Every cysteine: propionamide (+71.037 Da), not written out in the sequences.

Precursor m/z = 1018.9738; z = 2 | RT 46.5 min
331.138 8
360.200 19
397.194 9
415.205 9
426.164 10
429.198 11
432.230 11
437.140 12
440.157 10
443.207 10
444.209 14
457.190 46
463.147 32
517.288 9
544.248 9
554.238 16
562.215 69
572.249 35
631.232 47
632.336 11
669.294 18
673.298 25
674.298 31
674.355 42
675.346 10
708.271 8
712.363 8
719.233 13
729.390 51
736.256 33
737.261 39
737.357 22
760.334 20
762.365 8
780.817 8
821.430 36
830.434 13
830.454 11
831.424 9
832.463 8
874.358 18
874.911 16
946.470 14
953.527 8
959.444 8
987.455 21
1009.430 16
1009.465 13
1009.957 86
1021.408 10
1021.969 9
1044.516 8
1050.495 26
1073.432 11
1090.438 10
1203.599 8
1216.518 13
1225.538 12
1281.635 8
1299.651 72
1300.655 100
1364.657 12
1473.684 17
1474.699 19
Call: TGFHETSNINDFSAGVANR (prob. 99%)
Molecular formula: C86H129N27O31 | Precursor mass error: -0.9 ppm | Intensity explained: 30% | Protein: Glutamine synthetase (GLUL, P15104) | Observed mass: 2035.933 Da | Residues the ladder does not order: T1-H4, N10-D11, S13-V16, N18-R19
Peaks accounted for: {"y3": 360.200, "b4": 443.207, "b5-H2O": 554.238, "b5": 572.249, "b6": 673.298, "y7": 674.355, "b7": 760.334, "y8": 821.430, "b8": 874.358, "b17²⁺": 874.911, "y18-H2O²⁺": 959.444, "b9": 987.455, "prec-H2O²⁺": 1009.957, "y10": 1050.495, "b11": 1216.518, "y13": 1364.657}

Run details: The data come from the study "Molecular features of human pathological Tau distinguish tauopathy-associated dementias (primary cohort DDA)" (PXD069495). The sample was sourced from Homo sapiens. The sample: material: cerebral cortex; clinical group: chronic traumatic encephalopathy; extract: sarkosyl-insoluble fraction. The peptides come from proteins digested with trypsin. MS/MS acquired on timsTOF Pro.